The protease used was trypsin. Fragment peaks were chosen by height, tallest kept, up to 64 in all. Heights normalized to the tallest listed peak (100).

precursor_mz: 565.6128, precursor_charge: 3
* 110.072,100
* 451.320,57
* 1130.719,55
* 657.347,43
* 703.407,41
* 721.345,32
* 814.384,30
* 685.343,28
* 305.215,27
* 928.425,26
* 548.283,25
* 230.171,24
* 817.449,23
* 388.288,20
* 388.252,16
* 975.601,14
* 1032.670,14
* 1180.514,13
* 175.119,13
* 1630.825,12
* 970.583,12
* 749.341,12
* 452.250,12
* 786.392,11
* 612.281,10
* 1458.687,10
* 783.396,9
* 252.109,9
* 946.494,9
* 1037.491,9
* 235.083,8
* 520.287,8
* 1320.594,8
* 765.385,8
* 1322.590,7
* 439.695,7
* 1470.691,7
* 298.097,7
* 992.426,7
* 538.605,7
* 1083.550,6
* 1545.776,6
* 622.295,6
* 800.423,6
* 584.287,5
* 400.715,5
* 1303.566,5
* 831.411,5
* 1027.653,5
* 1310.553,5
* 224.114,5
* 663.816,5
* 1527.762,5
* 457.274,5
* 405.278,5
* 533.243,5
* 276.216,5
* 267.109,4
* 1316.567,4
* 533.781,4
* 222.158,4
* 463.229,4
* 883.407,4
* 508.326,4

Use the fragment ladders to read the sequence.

The uncharged mass of the precursor at m/z 565.6128 (3+) is 1693.817 Da.

From a start of water plus a proton (19.018), the y ions read from the C-terminal end:
y1 451.320: +432.302 = K(+304.21)
y3 703.407: +252.087 = possibly D + H
y4 817.449: +114.042 = N
y5 946.494: +129.045 = E
y6 1083.550: +137.056 = H
How far from the last y ion to MH+? 611.27 = possibly C(+57.02) + M(+15.99), after taking off the terminal +304.21

The b ladder begins at 1.007 (a proton) and is read from the N-terminus:
b1 452.250: +451.243 = M(+15.99) with the terminal +304.21
b2 612.281: +160.031 = C(+57.02)
b3 749.341: +137.060 = H
b5 992.426: +243.085 = possibly D + Q, or E + N, or G + W
Between the last b ion and the whole peptide (MH+ - H2O): 684.39 = an unassigned stretch

Combined: [+304.2071]-M[+15.9949]C[+57.0215]HEN<252.087>K[+304.2071]. These steps give only the mass of each gap.

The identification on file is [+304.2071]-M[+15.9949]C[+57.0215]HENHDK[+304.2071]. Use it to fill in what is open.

- HD: calculated 252.086, observed 252.087
The whole peptide comes to 1693.816 Da, against 1693.817 measured.

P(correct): 99%
Annotation:
110.072	imm H
305.215	intact tag
400.715	y4-NH3 2+
439.695	b4 2+
451.320	y1
452.250	b1
548.283	b2-CH4SO
584.287	a2
612.281	b2
622.295	y7 2+
685.343	b3-CH4SO
703.407	y3
721.345	a3
749.341	b3
800.423	y4-NH3
814.384	b4-CH4SO
817.449	y4
928.425	b5-CH4SO
946.494	y5
992.426	b5
1083.550	y6
1180.514	b7-CH4SO